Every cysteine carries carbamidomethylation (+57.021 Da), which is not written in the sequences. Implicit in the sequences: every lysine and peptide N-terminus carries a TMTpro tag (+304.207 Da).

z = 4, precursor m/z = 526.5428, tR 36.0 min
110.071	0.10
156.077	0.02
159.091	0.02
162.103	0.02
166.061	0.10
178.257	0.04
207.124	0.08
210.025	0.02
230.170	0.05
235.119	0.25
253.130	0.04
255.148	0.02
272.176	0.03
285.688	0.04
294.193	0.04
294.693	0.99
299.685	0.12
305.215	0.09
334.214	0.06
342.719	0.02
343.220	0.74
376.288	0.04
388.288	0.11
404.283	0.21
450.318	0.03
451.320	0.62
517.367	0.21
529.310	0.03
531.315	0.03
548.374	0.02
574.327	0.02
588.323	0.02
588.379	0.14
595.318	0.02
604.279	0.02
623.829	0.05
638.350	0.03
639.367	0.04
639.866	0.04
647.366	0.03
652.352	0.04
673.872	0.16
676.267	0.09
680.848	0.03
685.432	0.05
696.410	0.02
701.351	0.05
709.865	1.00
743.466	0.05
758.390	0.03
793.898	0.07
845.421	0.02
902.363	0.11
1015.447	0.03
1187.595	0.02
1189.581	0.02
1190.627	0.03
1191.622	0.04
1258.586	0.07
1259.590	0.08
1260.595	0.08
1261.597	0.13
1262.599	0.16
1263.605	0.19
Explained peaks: {"451.320": "y1+ +K", "588.379": "y2+ +H", "294.693": "y2++", "685.432": "y3+ +P", "343.220": "y3++", "595.318": "y8++", "623.829": "y9++ +G", "680.848": "y10++ +N", "793.898": "y12++ +PE", "404.283": "b1+ +V", "517.367": "b2+ +I", "743.466": "b4+ +PE", "376.288": "a1+", "207.124": "internal PH-CO", "235.119": "internal PH", "110.071": "immonium H", "305.215": "cleaved tag"}
Top candidate: VIPENGPAAQDPHK plus a sodium ion in place of a proton (+21.982 Da), site not determined, 90%
From protein: 2-oxoglutarate dehydrogenase complex component E1 (Ogdh, Q60597)
Protein positions: 884-897

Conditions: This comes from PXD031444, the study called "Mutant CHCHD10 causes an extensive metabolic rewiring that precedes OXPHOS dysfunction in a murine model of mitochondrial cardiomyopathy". Sampled organism(s): Mus musculus. The sample: material: heart. Protease: trypsin. The mass spectrometer used was Orbitrap Fusion Lumos, with HCD as the fragmentation method.